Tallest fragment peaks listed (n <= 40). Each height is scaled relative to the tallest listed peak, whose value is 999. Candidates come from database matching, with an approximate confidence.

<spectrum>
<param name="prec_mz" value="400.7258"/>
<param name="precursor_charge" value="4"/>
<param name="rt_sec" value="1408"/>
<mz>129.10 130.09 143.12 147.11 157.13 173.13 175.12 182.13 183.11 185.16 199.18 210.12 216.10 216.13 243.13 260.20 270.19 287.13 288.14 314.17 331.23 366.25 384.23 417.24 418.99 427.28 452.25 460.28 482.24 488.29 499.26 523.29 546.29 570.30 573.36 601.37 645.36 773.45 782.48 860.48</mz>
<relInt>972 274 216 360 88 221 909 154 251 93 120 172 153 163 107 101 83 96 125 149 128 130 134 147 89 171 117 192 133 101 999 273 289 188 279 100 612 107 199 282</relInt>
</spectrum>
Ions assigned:
m/z 175.12: y(1) +R
m/z 417.24: y(3) +IE
m/z 546.29: y(4) +E
m/z 645.36: y(5) +V
m/z 773.45: y(6) +K
m/z 860.48: y(7) +S
m/z 270.19: b(2) +RL
m/z 384.23: b(3) +N
m/z 499.26: b(4) +D
m/z 570.30: b(5) +A
m/z 287.13: y(2)-NH3
m/z 482.24: b(4)-NH3
m/z 216.13: int SK
m/z 243.13: int EI
Call: RLNDAAVSKVEIER
Confidence: 0.99
Mods: none; Chemical formula: C67H118N22O23; Mass error: +0.0 ppm; Bond coverage: 10 of 13; Precursor neutral mass: 1598.874 Da

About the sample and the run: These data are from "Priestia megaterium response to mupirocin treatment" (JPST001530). Sample origin: Priestia megaterium NBRC 15308 = ATCC 14581. Sample details: strain: NBRC 15308 (ATCC 14581). The peptides result from digestion with trypsin. What were the spectra measured on? Q Exactive.